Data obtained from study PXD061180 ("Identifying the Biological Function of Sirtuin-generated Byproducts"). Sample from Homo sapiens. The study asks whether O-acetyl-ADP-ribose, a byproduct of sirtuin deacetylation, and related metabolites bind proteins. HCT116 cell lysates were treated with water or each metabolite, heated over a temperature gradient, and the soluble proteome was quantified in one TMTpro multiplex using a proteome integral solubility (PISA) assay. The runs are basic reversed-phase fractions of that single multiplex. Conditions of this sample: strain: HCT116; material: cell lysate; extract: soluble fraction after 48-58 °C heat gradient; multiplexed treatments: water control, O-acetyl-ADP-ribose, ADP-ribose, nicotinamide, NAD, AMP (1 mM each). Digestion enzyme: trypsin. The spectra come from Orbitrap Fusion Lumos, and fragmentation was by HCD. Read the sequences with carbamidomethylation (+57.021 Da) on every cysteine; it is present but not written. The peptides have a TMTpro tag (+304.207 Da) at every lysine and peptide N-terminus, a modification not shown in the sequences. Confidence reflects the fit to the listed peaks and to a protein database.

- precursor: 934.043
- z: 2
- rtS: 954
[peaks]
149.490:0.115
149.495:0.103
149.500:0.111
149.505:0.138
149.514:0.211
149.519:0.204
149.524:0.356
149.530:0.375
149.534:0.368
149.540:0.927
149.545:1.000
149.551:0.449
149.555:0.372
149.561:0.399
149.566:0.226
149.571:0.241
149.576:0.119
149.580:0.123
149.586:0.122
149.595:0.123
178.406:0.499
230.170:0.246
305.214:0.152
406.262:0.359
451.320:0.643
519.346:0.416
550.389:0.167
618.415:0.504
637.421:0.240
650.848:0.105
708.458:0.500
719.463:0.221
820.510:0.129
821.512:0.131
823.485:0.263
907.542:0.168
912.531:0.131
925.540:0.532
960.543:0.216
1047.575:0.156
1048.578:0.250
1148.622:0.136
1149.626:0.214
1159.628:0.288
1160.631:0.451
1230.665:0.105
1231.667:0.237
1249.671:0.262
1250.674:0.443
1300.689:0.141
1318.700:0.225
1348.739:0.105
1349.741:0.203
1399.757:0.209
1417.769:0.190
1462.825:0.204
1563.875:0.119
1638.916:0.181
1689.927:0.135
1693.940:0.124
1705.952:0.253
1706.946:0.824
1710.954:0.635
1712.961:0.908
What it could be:
1. TLVTTSHDASVK | confident
Modified residues: only the fixed ones
Molecular formula: C69[13C]14H141N17[15N]4O26
Intensity explained: 29%
Observed mass: 1866.071 Da
Cleavage: one end was not made by the enzyme
Stretches of unproven order: none
Assignments:
305.214 cleaved tag
406.262 b_1
451.320 y_1
519.346 b_2
550.389 y_2
618.415 b_3
637.421 y_3
708.458 y_4
719.463 b_4
820.510 b_5
821.512 b_5 iso1
823.485 y_5
907.542 b_6
960.543 y_6
1047.575 y_7
1148.622 y_8
1159.628 b_8
1230.665 b_9
1231.667 y_9-H2O
1249.671 y_9
1348.739 y_10